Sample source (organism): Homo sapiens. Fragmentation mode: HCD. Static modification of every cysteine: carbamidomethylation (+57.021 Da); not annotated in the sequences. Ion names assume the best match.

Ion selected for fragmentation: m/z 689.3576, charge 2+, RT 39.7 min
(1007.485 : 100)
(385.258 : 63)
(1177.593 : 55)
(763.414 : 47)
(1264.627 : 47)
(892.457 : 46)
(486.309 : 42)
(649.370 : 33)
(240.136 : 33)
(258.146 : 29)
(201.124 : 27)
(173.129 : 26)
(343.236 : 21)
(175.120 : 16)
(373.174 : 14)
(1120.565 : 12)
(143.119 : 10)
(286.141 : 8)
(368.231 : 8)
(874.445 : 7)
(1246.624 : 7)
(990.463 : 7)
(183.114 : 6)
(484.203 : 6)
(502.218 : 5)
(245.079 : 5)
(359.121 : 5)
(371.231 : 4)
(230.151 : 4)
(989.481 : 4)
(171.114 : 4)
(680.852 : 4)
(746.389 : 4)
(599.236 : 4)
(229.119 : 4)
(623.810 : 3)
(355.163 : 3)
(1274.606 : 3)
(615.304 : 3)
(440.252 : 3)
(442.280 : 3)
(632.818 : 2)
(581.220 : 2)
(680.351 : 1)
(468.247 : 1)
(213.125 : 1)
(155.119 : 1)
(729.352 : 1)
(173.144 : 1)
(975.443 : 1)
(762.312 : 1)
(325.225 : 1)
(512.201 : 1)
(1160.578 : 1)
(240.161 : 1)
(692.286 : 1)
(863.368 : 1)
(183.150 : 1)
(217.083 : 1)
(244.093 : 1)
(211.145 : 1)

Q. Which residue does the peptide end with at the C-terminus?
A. Residue: arginine (R).

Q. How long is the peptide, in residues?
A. Residue count: 12.

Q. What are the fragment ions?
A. {"y1": 175.120, "y3": 385.258, "y4": 486.309, "y5": 649.370, "y6": 763.414, "y7": 892.457, "y8": 1007.485, "y9": 1120.565, "y10": 1177.593, "y11": 1264.627, "y11++": 632.818, "b2": 201.124, "b3": 258.146, "b4": 371.231, "b6": 615.304, "b7": 729.352, "y3-NH3": 368.231, "y6-NH3": 746.389, "y7-H2O": 874.445, "y8-H2O": 989.481, "y8-NH3": 990.463, "y11-H2O": 1246.624, "y11-H2O++": 623.810, "b2-H2O": 183.114, "b3-H2O": 240.136, "b5-H2O": 468.247, "b9-H2O": 975.443, "a2": 173.129, "a3": 230.151, "a4": 343.236, "precursor-H2O++": 680.351, "internal GL-CO": 143.119, "internal GL": 171.114, "internal PI-CO": 183.150, "internal PI": 211.145, "internal DE-CO": 217.083, "internal LD": 229.119, "internal EN": 244.093, "internal DE": 245.079, "internal GLD": 286.141, "internal DEN": 359.121, "internal SGLD": 373.174}

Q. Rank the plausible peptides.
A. ISGLDENYTPIR (confidence 99%)